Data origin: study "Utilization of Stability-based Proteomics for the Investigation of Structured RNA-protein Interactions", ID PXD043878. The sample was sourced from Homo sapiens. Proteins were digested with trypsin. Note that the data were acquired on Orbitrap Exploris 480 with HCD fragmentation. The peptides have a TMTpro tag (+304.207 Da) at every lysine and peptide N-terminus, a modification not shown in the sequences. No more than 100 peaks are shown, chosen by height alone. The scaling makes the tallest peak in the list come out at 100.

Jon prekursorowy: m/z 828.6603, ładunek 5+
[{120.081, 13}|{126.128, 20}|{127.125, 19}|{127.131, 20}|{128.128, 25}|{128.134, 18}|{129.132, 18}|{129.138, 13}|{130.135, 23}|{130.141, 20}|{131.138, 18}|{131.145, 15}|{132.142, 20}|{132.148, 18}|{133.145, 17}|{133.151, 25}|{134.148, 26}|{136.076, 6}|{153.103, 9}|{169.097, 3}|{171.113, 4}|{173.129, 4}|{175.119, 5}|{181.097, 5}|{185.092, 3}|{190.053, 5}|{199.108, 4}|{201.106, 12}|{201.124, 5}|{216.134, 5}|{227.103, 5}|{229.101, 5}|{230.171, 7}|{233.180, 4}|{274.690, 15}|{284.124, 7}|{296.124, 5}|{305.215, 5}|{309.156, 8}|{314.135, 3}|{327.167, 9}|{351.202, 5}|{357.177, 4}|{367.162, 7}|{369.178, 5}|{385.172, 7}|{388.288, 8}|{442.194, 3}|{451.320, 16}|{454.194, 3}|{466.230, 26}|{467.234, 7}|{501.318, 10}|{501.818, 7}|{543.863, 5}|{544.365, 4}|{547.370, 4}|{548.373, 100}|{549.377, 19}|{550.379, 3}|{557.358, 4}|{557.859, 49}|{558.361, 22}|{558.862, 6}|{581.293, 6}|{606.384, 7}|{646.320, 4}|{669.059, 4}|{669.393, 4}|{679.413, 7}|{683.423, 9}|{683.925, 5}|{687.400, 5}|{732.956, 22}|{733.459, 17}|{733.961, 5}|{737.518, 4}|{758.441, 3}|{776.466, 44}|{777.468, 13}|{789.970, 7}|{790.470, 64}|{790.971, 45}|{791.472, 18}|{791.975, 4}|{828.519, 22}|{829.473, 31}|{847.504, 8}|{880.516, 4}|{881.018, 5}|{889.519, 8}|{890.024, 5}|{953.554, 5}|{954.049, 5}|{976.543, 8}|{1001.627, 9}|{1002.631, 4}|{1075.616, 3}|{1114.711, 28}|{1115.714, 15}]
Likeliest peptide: KYTLPPGVDPTQVSSSLSPEGTLTVEAPMPK
Confidence in the match: firm
Modified residues: only the fixed ones; Molecular formula: C167[13C]21H307N37[15N]6O57S; Mass error: -1.0 ppm; Share of listed intensity explained: 86%; Bond coverage: 16 of 30; Protein match: Heat shock protein beta-1 (HSPB1, P04792); Species: Homo sapiens
Ions assigned:
451.32: y1
548.37: y2
274.69: y2 2+
679.41: y3
776.47: y4
847.50: y5
976.54: y6
1075.62: y7
737.52: b1
1001.63: b3
501.32: b3 2+
1114.71: b4
557.86: b4 2+
606.38: b5 2+
683.42: b7 2+
732.96: b8 2+
790.47: b9 2+
889.52: b11 2+
953.55: b12 2+
880.52: b11-H2O 2+
169.10: internal AP
171.11: internal PT-CO
173.13: internal SL-CO
181.10: internal PT-H2O
185.09: internal SP
199.11: internal PT
201.11: internal PM-CO
201.12: internal SL
227.10: internal PE
229.10: internal PM
284.12: internal PEG
296.12: internal DPT-H2O
309.16: internal PTQ-H2O
314.14: internal DPT
327.17: internal PTQ
351.20: internal PPGV
369.18: internal PGVD
385.17: internal PEGT
442.19: internal DPTQ
466.23: internal PPGVD
136.08: Imm-Y
305.22: intact tag
126.13: tag reporter
127.13: tag reporter
127.13: tag reporter
128.13: tag reporter
128.13: tag reporter
129.13: tag reporter
129.14: tag reporter
130.14: tag reporter
130.14: tag reporter
131.14: tag reporter
131.15: tag reporter
132.14: tag reporter
132.15: tag reporter
133.15: tag reporter
133.15: tag reporter
134.15: tag reporter
467.23: internal PPGVD isotope
501.82: b3 2+ isotope
549.38: y2 isotope
550.38: y2 2nd isotope
558.36: b4 2+ isotope
558.86: b4 2+ 2nd isotope
683.93: b7 2+ isotope
733.46: b8 2+ isotope
733.96: b8 2+ 2nd isotope
777.47: y4 isotope
790.97: b9 2+ isotope
791.47: b9 2+ 2nd isotope
791.98: b9 2+ 3rd isotope
881.02: b11-H2O 2+ isotope
890.02: b11 2+ isotope
954.05: b12 2+ isotope
1002.63: b3 isotope
1115.71: b4 isotope